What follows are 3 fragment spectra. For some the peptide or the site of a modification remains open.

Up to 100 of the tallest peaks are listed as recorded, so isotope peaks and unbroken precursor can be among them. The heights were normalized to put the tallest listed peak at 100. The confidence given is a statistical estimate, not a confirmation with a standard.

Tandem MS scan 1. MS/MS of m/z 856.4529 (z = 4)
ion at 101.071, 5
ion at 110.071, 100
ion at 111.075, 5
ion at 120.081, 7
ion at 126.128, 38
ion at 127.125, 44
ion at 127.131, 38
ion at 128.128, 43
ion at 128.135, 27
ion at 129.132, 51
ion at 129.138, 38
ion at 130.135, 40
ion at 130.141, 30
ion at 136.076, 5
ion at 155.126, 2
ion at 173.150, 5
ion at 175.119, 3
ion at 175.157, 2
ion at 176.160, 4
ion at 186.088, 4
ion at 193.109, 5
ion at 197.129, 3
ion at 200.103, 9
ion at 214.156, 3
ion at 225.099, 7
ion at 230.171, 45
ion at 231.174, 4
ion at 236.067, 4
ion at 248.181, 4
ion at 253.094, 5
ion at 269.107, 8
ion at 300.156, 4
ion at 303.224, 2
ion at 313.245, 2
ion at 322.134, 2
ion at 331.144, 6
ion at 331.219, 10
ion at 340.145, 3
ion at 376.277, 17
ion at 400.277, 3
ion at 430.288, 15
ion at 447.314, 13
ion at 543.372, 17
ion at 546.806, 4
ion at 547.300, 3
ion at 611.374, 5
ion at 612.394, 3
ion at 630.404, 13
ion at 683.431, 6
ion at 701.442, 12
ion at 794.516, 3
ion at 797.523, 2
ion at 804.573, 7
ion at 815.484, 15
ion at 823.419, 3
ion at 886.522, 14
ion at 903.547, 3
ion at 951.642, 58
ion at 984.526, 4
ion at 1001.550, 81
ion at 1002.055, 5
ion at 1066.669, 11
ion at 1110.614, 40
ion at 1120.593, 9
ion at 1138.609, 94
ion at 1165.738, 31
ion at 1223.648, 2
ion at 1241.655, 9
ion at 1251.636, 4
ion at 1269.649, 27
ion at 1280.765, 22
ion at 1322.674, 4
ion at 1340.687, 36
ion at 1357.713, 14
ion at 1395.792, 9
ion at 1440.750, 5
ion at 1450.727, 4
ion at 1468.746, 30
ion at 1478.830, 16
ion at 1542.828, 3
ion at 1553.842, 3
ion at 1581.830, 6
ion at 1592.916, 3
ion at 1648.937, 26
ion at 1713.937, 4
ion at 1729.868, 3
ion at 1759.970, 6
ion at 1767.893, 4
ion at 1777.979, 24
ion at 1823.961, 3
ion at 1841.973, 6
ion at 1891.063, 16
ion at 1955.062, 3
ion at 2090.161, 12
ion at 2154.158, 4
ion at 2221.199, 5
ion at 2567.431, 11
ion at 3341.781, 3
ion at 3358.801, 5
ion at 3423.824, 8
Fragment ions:
  376.277 y1
  447.314 y2
  804.573 y3
  951.642 y4
  1066.669 y5
  1165.738 y6
  1280.765 y7
  1395.792 y8
  1542.828 y9
  1841.973 y12
  1955.062 y13
  2154.158 y15
  331.219 b1
  430.288 b2
  543.372 b3
  630.404 b4
  701.442 b5
  815.484 b6
  886.522 b7
  1001.550 b8
  1138.609 b9
  1269.649 b10
  1340.687 b11
  1468.746 b12
  1581.830 b13
  1767.893 b15
  1478.830 y9-CH4SO
  1648.937 y11-CH4SO
  1777.979 y12-CH4SO
  1823.961 y12-H2O
  1891.063 y13-CH4SO
  2090.161 y15-CH4SO
  2221.199 y16-CH4SO
  612.394 b4-H2O
  683.431 b5-H2O
  984.526 b8-NH3
  1120.593 b9-H2O
  1251.636 b10-H2O
  1322.674 b11-H2O
  1450.727 b12-H2O
  303.224 a1
  1110.614 a9
  1241.655 a10
  1440.750 a12
  1553.842 a13
  186.088 int(AN)
  200.103 int(AQ)
  225.099 int(DH-CO)
  253.094 int(DH)
  269.107 int(HM)
  300.156 int(IEG)
  331.144 int(MAQ)
  340.145 int(HMA)
  101.071 imm Q
  110.071 imm H
  120.081 imm F
  230.171 tag ion
  126.128 reporter
  127.125 reporter
  127.131 reporter
  128.128 reporter
  128.135 reporter
  129.132 reporter
  129.138 reporter
  130.135 reporter
  130.141 reporter
  111.075 imm H isotope
  231.174 tag ion isotope
Shortlist:
* (+229.16)-TVLSANADHMAQIEGLM(+15.99)DDVDFK(+229.16)AK(+229.16) - very high
Modifications: a TMT 6/10/11-plex tag on the N-terminus, oxidation on M17, a TMT 6/10/11-plex tag on K23 and a TMT 6/10/11-plex tag on K25
Calculated monoisotopic mass: 3421.7830 Da
Mass error: -0.2 ppm
Explained intensity: 91%
From protein: Hypoxia up-regulated protein 1 (HYOU1, Q9Y4L1)
Taxon: Homo sapiens
Residues whose order the peaks leave open: E14-G15

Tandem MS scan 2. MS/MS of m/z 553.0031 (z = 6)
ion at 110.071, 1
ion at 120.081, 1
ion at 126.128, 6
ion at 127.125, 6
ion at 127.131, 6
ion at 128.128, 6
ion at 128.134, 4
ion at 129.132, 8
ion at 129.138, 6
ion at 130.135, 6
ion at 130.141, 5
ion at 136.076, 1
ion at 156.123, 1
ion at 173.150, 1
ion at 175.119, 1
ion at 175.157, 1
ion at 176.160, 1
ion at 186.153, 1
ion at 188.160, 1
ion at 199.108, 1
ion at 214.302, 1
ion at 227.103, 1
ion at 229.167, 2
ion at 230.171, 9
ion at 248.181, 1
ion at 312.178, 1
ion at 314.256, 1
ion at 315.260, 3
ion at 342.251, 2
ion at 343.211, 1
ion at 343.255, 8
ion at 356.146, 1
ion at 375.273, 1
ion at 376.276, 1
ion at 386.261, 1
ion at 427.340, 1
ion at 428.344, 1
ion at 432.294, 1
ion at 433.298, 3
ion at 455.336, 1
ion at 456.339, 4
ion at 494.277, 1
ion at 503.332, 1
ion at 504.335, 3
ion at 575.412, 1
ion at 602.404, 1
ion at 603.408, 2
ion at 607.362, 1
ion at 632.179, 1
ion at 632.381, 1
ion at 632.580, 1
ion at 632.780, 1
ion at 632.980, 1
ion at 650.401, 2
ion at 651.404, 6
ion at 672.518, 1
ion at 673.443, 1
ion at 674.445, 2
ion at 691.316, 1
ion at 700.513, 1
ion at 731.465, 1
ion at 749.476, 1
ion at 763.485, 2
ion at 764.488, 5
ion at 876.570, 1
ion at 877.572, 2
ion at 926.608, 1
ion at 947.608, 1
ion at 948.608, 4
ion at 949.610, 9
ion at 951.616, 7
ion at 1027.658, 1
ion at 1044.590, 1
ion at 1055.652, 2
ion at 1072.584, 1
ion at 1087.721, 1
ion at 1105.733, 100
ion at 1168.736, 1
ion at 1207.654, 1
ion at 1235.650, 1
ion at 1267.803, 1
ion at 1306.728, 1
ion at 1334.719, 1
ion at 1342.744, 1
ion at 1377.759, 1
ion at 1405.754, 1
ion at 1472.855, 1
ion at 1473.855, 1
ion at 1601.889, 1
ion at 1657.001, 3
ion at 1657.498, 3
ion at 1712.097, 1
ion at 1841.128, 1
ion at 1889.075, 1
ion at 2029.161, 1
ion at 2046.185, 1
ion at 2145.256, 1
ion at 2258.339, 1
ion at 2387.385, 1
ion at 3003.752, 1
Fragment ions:
  175.119 y1
  343.211 y3
  1472.855 y10
  1601.889 y11
  2046.185 y13
  2145.256 y14
  2258.339 y15
  2387.385 y16
  343.255 b1
  700.513 b2
  926.608 b4
  1055.652 b5
  1168.736 b6
  1267.803 b7
  1712.097 b9
  1841.128 b10
  1342.744 y9-NH3
  2029.161 y13-NH3
  342.251 b2-NH3^2
  315.260 a1
  672.518 a2
  1027.658 a5
  1657.001 precursor^2
  230.171 tag ion
  126.128 reporter
  127.125 reporter
  127.131 reporter
  128.128 reporter
  128.134 reporter
  129.132 reporter
  129.138 reporter
  130.135 reporter
  130.141 reporter
  1473.855 y10 isotope
  1657.498 precursor^2 isotope
Shortlist:
* (+229.16)-LK(+229.16)PEELVSK(+229.16)ELSTWK(+229.16)ERPAR - low

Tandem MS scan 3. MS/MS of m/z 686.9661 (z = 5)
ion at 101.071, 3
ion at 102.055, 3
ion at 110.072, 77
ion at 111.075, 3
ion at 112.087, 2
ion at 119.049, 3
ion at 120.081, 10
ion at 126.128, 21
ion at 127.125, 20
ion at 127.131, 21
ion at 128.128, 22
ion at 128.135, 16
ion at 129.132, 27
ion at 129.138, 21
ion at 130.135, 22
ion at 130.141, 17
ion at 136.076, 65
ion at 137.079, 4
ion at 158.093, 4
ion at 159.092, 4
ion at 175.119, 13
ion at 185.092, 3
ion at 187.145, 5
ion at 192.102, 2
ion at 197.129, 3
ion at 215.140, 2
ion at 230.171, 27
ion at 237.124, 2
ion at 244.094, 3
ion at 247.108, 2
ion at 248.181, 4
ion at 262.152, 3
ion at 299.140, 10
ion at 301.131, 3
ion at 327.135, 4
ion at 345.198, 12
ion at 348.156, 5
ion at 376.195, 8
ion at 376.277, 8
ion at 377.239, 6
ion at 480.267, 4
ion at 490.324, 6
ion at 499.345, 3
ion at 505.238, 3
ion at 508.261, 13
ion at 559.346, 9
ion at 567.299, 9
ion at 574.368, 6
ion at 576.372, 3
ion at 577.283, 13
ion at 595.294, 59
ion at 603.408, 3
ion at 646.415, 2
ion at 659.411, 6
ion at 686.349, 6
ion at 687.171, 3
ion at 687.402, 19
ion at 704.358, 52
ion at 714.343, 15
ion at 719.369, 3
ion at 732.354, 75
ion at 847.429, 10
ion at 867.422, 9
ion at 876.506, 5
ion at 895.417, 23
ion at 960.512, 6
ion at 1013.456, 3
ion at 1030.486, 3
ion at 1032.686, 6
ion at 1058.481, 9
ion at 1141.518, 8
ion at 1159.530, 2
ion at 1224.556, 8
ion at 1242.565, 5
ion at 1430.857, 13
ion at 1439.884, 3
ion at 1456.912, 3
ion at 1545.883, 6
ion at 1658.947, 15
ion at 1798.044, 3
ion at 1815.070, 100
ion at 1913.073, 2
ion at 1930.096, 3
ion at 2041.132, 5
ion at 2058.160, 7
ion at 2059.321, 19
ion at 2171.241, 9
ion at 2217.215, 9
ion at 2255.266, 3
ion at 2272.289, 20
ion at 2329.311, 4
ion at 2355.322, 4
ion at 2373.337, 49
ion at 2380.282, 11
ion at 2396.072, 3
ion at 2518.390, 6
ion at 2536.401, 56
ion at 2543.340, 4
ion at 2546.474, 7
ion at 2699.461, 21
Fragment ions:
  175.119 y1
  262.152 y2
  376.195 y3
  505.238 y4
  719.369 y6
  847.429 y8
  960.512 y9
  1430.857 y11
  1545.883 y12
  1815.070 y14
  1930.096 y15
  2058.160 y16
  2171.241 y17
  2272.289 y18
  2373.337 y19
  2536.401 y20
  2699.461 y21
  345.198 b1
  508.261 b2
  595.294 b3
  732.354 b4
  895.417 b5
  1058.481 b6
  1159.530 b7
  158.093 y1-NH3
  1798.044 y14-NH3
  1913.073 y15-NH3
  2041.132 y16-NH3
  2255.266 y18-NH3
  2355.322 y19-H2O
  2518.390 y20-H2O
  577.283 b3-H2O
  714.343 b4-H2O
  1141.518 b7-H2O
  1242.565 b8-H2O
  480.267 a2
  567.299 a3
  704.358 a4
  867.422 a5
  1030.486 a6
  187.145 int(TI-CO)
  197.129 int(TI-H2O)
  215.140 int(TI)
  244.094 int(QD)
  299.140 int(YY-CO)
  301.131 int(HY)
  327.135 int(YY)
  101.071 imm Q
  102.055 imm E
  110.072 imm H
  112.087 imm R-NH3
  136.076 imm Y
  230.171 tag ion
  126.128 reporter
  127.125 reporter
  127.131 reporter
  128.128 reporter
  128.135 reporter
  129.132 reporter
  129.138 reporter
  130.135 reporter
  130.141 reporter
  111.075 imm H isotope
  137.079 imm Y isotope
Shortlist:
* (+229.16)-DYSHYYTTIQDLRDK(+229.16)ILGATIENSR - very high
Modifications: a TMT 6/10/11-plex tag on the N-terminus and a TMT 6/10/11-plex tag on K15
Calculated monoisotopic mass: 3429.7934 Da
Mass error: +0.2 ppm
Explained intensity: 83%
From protein: Keratin, type I cytoskeletal 19 (KRT19, P08727)
Taxon: Homo sapiens
Residues whose order the peaks leave open: L12-R13, K15-I16, G18-A19, T20-I21

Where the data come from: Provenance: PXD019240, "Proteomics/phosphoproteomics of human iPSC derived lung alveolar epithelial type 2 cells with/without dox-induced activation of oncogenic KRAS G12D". In terms of species, the sample is from Homo sapiens. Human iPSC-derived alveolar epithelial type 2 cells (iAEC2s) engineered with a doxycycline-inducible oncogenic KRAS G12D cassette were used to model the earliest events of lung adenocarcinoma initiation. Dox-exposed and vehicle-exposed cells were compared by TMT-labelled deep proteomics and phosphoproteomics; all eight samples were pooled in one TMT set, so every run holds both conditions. Digestion of the proteins employed trypsin. Tandem mass spectra were obtained on Q Exactive HF-X. These are deconvoluted peaks, so an ion of higher charge, the precursor included, can appear at its 1+ m/z.